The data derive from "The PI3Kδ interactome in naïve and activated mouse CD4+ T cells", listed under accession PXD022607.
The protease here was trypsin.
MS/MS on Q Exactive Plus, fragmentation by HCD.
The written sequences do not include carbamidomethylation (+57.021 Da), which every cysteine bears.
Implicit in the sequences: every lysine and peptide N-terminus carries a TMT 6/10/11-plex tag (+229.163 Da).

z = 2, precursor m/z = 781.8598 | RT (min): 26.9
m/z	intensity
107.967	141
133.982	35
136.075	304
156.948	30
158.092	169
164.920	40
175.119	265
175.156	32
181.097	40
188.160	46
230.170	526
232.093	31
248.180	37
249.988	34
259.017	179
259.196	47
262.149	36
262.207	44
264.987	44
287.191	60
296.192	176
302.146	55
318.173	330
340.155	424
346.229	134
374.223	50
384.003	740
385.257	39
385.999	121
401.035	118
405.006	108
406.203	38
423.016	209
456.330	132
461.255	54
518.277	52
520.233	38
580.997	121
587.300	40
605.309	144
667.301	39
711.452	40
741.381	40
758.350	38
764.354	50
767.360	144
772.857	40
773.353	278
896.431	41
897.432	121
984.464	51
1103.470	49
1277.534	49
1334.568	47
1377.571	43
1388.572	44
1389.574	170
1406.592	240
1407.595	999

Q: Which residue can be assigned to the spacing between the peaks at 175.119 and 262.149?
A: Difference 87.030, in line with serine (S) (residue mass 87.032).

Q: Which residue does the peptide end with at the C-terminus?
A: R = arginine.

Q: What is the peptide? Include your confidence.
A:
1. GSSGSYQSSSSGSR, very strong, 99%

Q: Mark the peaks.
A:
immonium Y	136.08
y1-NH3	158.09
y1	175.12
intact tag	230.17
int SSG	232.09
a1	259.20
y2	262.15
b1	287.19
y3-NH3	302.15
a2	346.23
b2	374.22
y4	406.20
b3	461.26
b4	518.28
b5-H2O	587.30
b5	605.31
y7	667.30
parent-H2O++	772.86
parent-NH3++	773.35
b7	896.43